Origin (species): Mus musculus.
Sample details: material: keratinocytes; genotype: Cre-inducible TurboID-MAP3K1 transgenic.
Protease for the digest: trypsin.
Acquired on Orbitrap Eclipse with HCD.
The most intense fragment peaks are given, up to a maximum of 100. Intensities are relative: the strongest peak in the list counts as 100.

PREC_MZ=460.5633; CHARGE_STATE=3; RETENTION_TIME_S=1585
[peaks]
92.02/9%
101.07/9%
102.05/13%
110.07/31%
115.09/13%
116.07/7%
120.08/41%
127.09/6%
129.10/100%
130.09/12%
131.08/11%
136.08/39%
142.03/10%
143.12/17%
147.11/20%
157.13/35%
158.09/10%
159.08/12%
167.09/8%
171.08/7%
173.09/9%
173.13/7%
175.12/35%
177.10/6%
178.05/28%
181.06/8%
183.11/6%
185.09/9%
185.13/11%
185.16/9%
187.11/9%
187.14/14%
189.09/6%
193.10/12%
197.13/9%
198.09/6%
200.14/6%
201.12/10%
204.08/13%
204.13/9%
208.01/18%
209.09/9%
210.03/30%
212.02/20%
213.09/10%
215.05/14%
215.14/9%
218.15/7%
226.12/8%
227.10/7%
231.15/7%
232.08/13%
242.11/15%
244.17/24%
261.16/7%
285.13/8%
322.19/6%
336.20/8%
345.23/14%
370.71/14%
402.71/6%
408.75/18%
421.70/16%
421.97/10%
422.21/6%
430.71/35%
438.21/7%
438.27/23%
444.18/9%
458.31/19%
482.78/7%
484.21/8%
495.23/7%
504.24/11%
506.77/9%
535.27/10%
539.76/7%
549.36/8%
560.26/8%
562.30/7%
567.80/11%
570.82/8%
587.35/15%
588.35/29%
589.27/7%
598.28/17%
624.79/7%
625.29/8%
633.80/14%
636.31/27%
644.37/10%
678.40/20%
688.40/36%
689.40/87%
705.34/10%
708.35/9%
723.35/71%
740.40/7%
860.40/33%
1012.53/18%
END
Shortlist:
1. LASTFHSTSC(cam)LR | 0.99
Modified residues: carbamidomethylation on C10 | Molecular formula: C58H94N18O19S | Matched intensity: 29% | Bonds covered: 8 of 11 | Protein's organism: Mus musculus | Residues whose order the peaks leave open: S3-T4, S9-L11
Peaks accounted for: 723.35 y6, 120.08 Imm-F, 430.71 y7(2+), 157.13 a2, 175.12 y1, 860.40 y7, 110.07 Imm-H, 636.31 y5, 244.17 a3, 598.28 y10(2+), 421.70 y7-H2O(2+), 633.80 y11(2+), 185.13 b2, 504.24 y8(2+), 158.09 y1-NH3, 535.27 y4, 705.34 y6-H2O, 625.29 y11-NH3(2+), 495.23 y8-H2O(2+), 589.27 y10-H2O(2+), 624.79 y11-H2O(2+)